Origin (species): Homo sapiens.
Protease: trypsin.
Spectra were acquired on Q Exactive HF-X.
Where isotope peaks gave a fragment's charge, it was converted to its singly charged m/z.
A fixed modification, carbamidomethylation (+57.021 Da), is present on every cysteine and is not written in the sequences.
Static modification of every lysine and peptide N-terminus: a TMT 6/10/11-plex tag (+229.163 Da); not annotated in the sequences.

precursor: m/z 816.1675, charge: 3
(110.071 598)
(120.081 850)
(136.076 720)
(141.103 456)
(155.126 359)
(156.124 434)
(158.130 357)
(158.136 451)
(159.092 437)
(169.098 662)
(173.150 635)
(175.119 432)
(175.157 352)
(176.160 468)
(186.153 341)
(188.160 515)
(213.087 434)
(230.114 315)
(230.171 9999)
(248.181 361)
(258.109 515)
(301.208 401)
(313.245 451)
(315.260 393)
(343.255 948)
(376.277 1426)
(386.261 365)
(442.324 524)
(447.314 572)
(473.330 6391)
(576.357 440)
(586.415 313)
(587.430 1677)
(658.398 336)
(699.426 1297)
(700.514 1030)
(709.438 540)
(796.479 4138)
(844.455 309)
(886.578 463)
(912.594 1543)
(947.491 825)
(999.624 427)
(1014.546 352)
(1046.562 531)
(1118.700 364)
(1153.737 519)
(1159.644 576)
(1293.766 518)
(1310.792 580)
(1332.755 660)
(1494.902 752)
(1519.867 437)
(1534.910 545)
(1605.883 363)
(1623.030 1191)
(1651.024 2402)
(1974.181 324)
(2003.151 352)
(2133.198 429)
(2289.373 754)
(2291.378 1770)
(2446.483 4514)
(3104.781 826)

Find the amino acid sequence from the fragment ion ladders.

Precursor: m/z 816.1675; charge: 3+; neutral mass: 2445.481 Da.

y series, reading in from the C-terminus, initial value water plus a proton (19.018):
y1 376.277: +357.259 = K(+229.16)
y2 473.330: +97.053 = P
y4 699.426: +226.096 = a gap (could be E + P, in either order)
y5 796.479: +97.053 = P
y6 1153.737: +357.258 = K(+229.16)
y? 1534.910: +381.173 = an open gap
How far from the last y ion to MH+? 911.58 = an open gap

b ions, from the N-terminus, starting at a proton (1.007):
b1 587.430: +586.423 = K(+229.16) with the terminal +229.16
b2 700.514: +113.084 = L/I
b4 912.594: +212.080 = a gap (could be D + P, in either order)
b5 999.624: +87.030 = S
b7 1293.766: +294.142 = a gap consistent with F + F
b8 1651.024: +357.258 = K(+229.16)
b? 1974.181: +323.157 = a gap (could be H + W, in either order)
Whole peptide (MH+, less water) minus the last b ion: 454.30 = a gap (could be K(+229.16) + P, in either order)

The steps fix KL{212.080}S{294.142}KP{226.096}PK, where a mass stands for residues that they leave open. Any L could be I.

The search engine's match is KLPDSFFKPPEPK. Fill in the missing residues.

Gap 212.080 -> PD (212.080)
Gap 294.142 -> FF (294.137)
Gap 226.096 -> PE (226.095)
The whole peptide comes to 2445.481 Da, against 2445.481 measured.

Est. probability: 99%
Matched peaks:
m/z 120.081: immonium F
m/z 230.171: cleaved tag
m/z 376.277: y1
m/z 473.330: y2
m/z 587.430: b1
m/z 699.426: y4
m/z 700.514: b2
m/z 796.479: y5
m/z 912.594: b4
m/z 999.624: b5
m/z 1153.737: y6
m/z 1293.766: b7
m/z 1534.910: y9
m/z 1623.030: a8
m/z 1651.024: b8
m/z 1974.181: b11
m/z 2446.483: parent